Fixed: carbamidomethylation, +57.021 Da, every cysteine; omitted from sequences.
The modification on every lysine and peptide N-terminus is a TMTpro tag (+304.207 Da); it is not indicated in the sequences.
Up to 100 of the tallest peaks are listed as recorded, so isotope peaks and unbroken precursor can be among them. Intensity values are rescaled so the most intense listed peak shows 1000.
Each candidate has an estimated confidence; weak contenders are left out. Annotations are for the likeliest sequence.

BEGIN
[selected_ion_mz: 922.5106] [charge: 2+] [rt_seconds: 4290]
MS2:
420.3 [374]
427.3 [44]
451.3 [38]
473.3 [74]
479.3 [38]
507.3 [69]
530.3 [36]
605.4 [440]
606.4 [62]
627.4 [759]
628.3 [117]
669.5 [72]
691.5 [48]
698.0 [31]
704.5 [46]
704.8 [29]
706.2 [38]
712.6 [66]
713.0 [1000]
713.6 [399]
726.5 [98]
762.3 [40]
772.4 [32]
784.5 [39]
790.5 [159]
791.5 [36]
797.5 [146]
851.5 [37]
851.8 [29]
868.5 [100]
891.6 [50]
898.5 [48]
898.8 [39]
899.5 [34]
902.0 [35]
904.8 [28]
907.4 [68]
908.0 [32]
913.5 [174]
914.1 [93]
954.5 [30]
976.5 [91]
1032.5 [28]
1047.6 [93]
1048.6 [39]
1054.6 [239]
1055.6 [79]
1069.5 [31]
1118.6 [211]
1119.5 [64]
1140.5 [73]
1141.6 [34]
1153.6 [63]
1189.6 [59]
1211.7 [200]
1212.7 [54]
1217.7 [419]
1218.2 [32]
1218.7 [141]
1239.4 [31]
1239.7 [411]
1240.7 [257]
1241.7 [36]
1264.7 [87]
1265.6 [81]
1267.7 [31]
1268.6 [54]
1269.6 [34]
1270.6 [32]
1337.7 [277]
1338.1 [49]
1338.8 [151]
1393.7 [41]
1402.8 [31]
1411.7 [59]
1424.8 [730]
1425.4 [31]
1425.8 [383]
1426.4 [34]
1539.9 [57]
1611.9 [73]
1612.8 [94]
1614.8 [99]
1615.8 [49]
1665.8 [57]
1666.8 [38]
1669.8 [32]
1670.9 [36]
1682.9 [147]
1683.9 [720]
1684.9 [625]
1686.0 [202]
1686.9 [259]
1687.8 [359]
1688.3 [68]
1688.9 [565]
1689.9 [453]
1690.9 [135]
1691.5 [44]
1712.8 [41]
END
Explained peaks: -
First choice: no reliable match
Precursor neutral mass: 1843.007 Da

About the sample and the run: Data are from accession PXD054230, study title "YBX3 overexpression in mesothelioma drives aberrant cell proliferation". The material is from Homo sapiens. The sample: material: cultured cells; mixed conditions: mesothelioma patient-derived cell lines 7T, 8T, 13T and healthy primary control cells. The peptides come from proteins digested with trypsin. How were the spectra acquired? On Orbitrap Fusion Lumos, using CID. The fragment scans are low resolution (about ±0.5 m/z).